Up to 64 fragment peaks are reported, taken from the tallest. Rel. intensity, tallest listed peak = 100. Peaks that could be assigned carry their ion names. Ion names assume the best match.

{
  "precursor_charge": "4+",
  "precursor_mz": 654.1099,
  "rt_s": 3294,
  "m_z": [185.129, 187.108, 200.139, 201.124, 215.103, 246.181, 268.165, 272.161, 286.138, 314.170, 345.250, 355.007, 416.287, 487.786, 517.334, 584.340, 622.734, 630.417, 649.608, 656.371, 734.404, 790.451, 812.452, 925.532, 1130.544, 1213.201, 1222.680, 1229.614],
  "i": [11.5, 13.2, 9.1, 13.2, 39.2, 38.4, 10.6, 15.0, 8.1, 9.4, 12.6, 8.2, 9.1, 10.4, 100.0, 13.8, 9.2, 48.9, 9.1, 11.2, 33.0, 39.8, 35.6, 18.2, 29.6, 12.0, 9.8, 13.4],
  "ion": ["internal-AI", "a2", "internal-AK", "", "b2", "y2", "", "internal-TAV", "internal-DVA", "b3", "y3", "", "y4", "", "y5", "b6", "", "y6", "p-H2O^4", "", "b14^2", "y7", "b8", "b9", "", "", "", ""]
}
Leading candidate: VDVAKAIDLELKGDIENC(+57.02)LTAVVK (very strong)
Modifications: carbamidomethylation on C18; Precursor error: +0.4 ppm; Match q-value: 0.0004; Organism: Salmo salar; Neutral mass: 2612.410 Da; Stretches of unproven order: V1-D2, A4-A6, I7-D8, E10-D14, I15-N17, V23-K24

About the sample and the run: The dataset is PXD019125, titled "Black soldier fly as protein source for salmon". The sample analysed here came from Salmo salar. The sample: material: skin mucus; time: 7 weeks of feeding. Protein digestion was performed with trypsin. Fragmentation: HCD; instrument: Q Exactive.